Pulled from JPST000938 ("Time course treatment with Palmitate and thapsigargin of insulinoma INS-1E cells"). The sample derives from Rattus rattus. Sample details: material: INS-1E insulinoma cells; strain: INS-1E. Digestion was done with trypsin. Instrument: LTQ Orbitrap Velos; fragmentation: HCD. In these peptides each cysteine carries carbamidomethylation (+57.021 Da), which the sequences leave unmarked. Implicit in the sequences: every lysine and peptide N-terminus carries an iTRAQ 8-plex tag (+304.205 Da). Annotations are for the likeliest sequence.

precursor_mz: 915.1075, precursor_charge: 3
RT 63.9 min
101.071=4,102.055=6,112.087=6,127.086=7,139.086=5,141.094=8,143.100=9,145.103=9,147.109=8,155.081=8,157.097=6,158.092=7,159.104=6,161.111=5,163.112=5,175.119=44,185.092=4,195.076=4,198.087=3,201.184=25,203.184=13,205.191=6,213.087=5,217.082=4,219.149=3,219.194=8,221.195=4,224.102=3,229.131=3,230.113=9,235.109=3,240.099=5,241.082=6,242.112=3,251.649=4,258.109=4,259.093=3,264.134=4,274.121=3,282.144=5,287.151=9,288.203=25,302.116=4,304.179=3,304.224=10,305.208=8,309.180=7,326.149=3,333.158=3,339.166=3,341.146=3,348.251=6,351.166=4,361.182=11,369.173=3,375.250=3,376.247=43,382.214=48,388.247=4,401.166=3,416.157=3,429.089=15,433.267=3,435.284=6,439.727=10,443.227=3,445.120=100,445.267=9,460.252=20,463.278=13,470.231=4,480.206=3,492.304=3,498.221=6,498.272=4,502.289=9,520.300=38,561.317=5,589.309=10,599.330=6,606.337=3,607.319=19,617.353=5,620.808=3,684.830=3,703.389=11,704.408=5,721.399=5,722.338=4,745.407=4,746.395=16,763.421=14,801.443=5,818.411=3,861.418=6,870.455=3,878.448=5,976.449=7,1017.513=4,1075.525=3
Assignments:
y1: 175.119
y3: 361.182
y4: 460.252
y6: 763.421
y6(2+): 382.214
y7: 878.448
y7(2+): 439.727
y11(2+): 684.830
b1: 376.247
b2: 463.278
b3: 520.300
b4: 617.353
b6: 801.443
b8: 1017.513
y1-NH3: 158.092
y4-NH3: 443.227
y6-H2O: 745.407
y6-NH3: 746.395
y7-NH3: 861.418
y8-NH3: 976.449
y9-NH3: 1075.525
b2-H2O: 445.267
b3-H2O: 502.289
b7-H2O: 870.455
a1: 348.251
a2: 435.284
a3: 492.304
internal GP-CO: 127.086
internal GP: 155.081
internal VG: 157.097
internal PS: 185.092
internal SE: 217.082
internal SGP-H2O: 224.102
internal TQ: 230.113
internal QE-H2O: 240.099
internal EE-H2O: 241.082
internal SGP: 242.112
internal QE: 258.109
internal EE: 259.093
internal PPS-H2O: 264.134
internal PPS: 282.144
internal FR: 304.179
internal SGPP: 339.166
internal PPSS: 369.173
internal PSSE: 401.166
internal PPSSE: 498.221
imm. Q: 101.071
imm. E: 102.055
imm. R-NH3: 112.087
tag ion: 305.208
Top candidate: ASGPPSSETQEEFVDDFRVGER 99%
PTMs: only the fixed ones
Monoisotopic mass: 2742.3040 Da
Precursor error: -1.2 ppm
Explained intensity: 52%
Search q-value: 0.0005
Residues whose order the peaks leave open: P5-S6, S7-E8, T9-E11, E12-D15, F17-R18, G20-E21